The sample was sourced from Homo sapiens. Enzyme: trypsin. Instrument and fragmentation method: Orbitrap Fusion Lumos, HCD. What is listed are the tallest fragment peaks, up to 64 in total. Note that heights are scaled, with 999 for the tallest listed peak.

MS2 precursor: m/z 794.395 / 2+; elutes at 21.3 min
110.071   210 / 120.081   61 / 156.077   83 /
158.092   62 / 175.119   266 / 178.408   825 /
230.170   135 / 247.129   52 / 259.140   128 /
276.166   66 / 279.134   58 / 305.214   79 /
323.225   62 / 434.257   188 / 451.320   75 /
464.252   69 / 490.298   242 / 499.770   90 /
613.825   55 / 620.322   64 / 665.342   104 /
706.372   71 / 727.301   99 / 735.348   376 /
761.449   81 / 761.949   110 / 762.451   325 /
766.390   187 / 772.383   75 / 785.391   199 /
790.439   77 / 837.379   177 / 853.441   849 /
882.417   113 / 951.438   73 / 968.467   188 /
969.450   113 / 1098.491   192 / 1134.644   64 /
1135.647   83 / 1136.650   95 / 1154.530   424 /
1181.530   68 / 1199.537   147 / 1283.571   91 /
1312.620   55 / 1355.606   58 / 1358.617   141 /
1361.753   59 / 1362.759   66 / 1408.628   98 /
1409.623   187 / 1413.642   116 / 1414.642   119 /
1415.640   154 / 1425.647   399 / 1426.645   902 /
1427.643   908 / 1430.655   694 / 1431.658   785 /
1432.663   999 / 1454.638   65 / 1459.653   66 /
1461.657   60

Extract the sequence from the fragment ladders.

The precursor appears at m/z 794.395 with charge 2+; its neutral mass is 1586.775 Da.

y fragments, read from the C-terminus, starting with one water and one proton (19.018):
y1 175.119: +156.101 = R
y2 276.166: +101.047 = T
y4 490.298: +214.132 = a gap that may be L/I + T (this step gives no order)
y6 706.372: +216.074 = a gap that may be D + T, or E + S (this step gives no order)
y7 853.441: +147.069 = F
y8 968.467: +115.026 = D
y? 1154.530: +186.063 = a gap that may be W, or A + D, or E + G (this step gives no order)
What remains between the final y ion and the whole peptide (MH+)? 433.25 = E with the terminal +304.21

For the b series, read from the N-terminus and start from a proton (1.007):
b1 434.257: +433.250 = E with the terminal +304.21
b? 620.322: +186.065 = a gap that may be W, or A + D, or E + G (this step gives no order)
b? 735.348: +115.026 = D
b? 882.417: +147.069 = F
b? 969.450: +87.033 = S
b? 1098.491: +129.041 = E
b? 1199.537: +101.046 = T
b? 1312.620: +113.083 = L/I
From the last b ion to the whole peptide (MH+ - H2O): 257.15 = a gap that may be R + T (this step gives no order)

These singly charged ions give only part of the sequence: (+304.21)-E[186.065]DFSETLTR. Any L could be I.

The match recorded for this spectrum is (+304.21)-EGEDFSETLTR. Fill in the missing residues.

186.065 Da is GE, whose residues add up to 186.064.
The whole peptide comes to 1586.775 Da, against 1586.775 measured.

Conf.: almost certain
Peak assignments: 120.081 is F immonium, 158.092 is y1-NH3, 175.119 is y1, 259.140 is y2-NH3, 276.166 is y2, 305.214 is tag ion, 434.257 is b1, 490.298 is y4, 620.322 is b3, 706.372 is y6, 735.348 is b4, 785.391 is p-H2O(2+), 853.441 is y7, 882.417 is b5, 951.438 is b6-H2O, 968.467 is y8, 969.450 is b6, 1098.491 is b7, 1154.530 is y10, 1181.530 is b8-H2O, 1199.537 is b8, 1312.620 is b9